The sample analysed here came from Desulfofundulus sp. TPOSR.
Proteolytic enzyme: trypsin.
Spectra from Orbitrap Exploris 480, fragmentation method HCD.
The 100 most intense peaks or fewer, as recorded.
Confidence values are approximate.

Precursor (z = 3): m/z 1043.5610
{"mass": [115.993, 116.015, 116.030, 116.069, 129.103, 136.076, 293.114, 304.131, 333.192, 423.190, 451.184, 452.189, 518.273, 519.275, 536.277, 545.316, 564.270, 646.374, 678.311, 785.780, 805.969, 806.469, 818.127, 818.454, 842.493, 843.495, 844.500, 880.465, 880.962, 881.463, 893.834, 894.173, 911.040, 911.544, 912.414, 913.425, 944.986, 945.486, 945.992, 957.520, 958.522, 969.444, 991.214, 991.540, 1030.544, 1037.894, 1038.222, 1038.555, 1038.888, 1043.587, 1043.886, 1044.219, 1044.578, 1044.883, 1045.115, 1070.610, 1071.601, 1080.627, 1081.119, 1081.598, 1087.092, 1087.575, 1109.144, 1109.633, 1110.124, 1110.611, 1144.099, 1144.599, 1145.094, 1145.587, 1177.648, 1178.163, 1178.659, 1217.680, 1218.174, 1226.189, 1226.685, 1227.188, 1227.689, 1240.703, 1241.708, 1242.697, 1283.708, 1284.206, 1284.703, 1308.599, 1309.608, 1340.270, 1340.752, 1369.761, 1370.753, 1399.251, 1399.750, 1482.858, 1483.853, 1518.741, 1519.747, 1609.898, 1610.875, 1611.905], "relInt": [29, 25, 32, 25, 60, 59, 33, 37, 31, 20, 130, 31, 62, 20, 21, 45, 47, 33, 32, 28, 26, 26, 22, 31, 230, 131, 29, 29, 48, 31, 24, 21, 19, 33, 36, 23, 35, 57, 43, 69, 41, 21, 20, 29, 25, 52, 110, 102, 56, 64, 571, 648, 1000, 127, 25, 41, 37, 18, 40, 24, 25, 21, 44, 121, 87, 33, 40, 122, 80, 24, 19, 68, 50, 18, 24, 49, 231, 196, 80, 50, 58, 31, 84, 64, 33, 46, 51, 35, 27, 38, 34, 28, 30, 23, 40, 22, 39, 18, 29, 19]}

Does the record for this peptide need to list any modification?
None to report.

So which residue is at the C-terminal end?
Lysine, written K.

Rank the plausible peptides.
ASYEINPHGPNQPIKLEGLIDPVKGQWK (confidence 99%)

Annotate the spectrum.
129.103 is y1-H2O | 136.076 is imm Y | 293.114 is internal YE | 304.131 is b3-H2O | 333.192 is y2 | 423.190 is a4 | 451.184 is b4 | 452.189 is b4 13C | 518.273 is y4 | 519.275 is y4 13C | 536.277 is a5 | 564.270 is b5 | 646.374 is y5 | 678.311 is b6 | 805.969 is y14++ | 806.469 is y14++ 13C | 842.493 is y7 | 843.495 is y7 13C | 844.500 is y7 13C2 | 880.465 is b16++ | 880.962 is b16++ 13C | 881.463 is b16++ 13C2 | 911.040 is y16++ | 911.544 is y16++ 13C | 912.414 is b8 | 913.425 is b8 13C | 944.986 is b17++ | 945.486 is b17++ 13C | 945.992 is b17++ 13C2 | 957.520 is y8 | 958.522 is y8 13C | 969.444 is b9 | 1037.894 is precursor-NH3+++ | 1038.222 is precursor-NH3+++ 13C | 1038.555 is precursor-NH3+++ 13C2 | 1038.888 is precursor-NH3+++ 13C3 | 1070.610 is y9 | 1080.627 is y19++ | 1081.119 is y19++ 13C | 1109.144 is y20++ | 1144.099 is b21++ | 1177.648 is y21++ | 1217.680 is y22-NH3++ | 1218.174 is y22-NH3++ 13C | 1226.189 is y22++ | 1240.703 is y11 | 1241.708 is y11 13C | 1308.599 is b12 | 1309.608 is b12 13C | 1369.761 is y12 | 1370.753 is y12 13C | 1482.858 is y13 | 1483.853 is y13 13C | 1518.741 is b14 | 1519.747 is b14 13C